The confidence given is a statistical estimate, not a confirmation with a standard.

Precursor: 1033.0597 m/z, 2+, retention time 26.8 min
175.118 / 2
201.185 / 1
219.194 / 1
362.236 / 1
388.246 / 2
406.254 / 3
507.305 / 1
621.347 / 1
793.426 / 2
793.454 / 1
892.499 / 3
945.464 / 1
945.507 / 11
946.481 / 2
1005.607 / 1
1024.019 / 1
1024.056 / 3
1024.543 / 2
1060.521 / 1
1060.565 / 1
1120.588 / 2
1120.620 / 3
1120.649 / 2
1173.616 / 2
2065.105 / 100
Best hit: [iTRAQ8plex]-TTGGTAVIDGGLATELER [strong, 90%]
PTMs: an iTRAQ 8-plex tag on the N-terminus | Chemical formula: C80[13C]7H149N24[15N]O32 | Matched intensity: 89% | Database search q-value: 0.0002 | Order not shown by the fragments: T5-A6, G10-E17
Fragment assignments: y1 175.12, b1 406.25, b2 507.31, b4 621.35, b6 793.43, b7 892.50, y9 945.51, b8 1005.61, prec-H2O++ 1024.06, prec-NH3++ 1024.54, y10 1060.52, b9 1120.62, y11 1173.62, prec 2065.11

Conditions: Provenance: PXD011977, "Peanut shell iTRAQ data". The sample analysed here came from Arachis hypogaea. The sample: run type: fraction series; material: shell; extract: high-pH reversed-phase peptide fraction; itraq channels: mixed treatment conditions. Peptides were produced with trypsin as the protease. Data acquired on TripleTOF 5600.